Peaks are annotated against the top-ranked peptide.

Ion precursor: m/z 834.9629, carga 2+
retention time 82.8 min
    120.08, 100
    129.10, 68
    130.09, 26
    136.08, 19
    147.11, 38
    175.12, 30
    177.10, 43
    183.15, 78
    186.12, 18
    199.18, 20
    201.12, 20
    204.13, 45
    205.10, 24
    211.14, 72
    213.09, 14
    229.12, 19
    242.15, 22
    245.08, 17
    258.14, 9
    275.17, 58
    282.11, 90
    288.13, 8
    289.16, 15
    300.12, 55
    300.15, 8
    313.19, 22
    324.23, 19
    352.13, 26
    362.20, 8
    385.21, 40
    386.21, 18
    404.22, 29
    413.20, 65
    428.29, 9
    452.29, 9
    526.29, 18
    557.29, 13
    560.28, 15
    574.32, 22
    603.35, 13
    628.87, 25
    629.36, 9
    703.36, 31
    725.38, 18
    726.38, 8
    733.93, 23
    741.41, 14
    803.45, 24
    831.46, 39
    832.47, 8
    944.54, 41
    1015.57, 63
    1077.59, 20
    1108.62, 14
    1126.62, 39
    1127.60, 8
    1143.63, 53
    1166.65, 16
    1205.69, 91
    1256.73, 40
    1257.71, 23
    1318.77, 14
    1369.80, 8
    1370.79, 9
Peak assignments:
- y1, 147.11
- y2, 204.13
- y3, 275.17
- y4, 404.22
- y6, 574.32
- y7, 703.36
- y8, 831.46
- y9, 944.54
- y10, 1015.57
- y11, 1143.63
- y12, 1256.73
- y12 2+, 628.87
- y13, 1369.80
- y14 2+, 733.93
- b3, 300.12
- b4, 413.20
- b5, 526.29
- b7, 725.38
- b11, 1166.65
- y1-H2O, 129.10
- y1-NH3, 130.09
- y2-H2O, 186.12
- y3-NH3, 258.14
- y4-H2O, 386.21
- y6-NH3, 557.29
- y11-NH3, 1126.62
- b3-H2O, 282.11
- b10-H2O, 1077.59
- a4, 385.21
- int. PI-CO, 183.15
- int. VE-CO, 201.12
- int. PI, 211.14
- int. VE, 229.12
- int. IQ, 242.15
- int. EAV, 300.15
- int. IQA, 313.19
- int. PII, 324.23
- int. PIIQ, 452.29
- y13 isotope, 1370.79
Peptide call: DSPIIQALKEAVEAGK
Reliability: 0.99
Modified residues: none; Molecular formula: C73H125N19O25; Matched intensity: 69%; Cleavages seen: 14 of 15; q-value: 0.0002

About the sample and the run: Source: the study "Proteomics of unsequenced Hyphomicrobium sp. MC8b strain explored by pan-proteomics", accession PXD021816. The sample originates from Hyphomicrobium sp. MC8b. Experimental condition: strain: MC8b; material: cells; medium: mineral minimal medium; time: exponential phase; genome: PRJEB40967. Digestion of the proteins employed trypsin. Spectra were acquired on Q Exactive HF.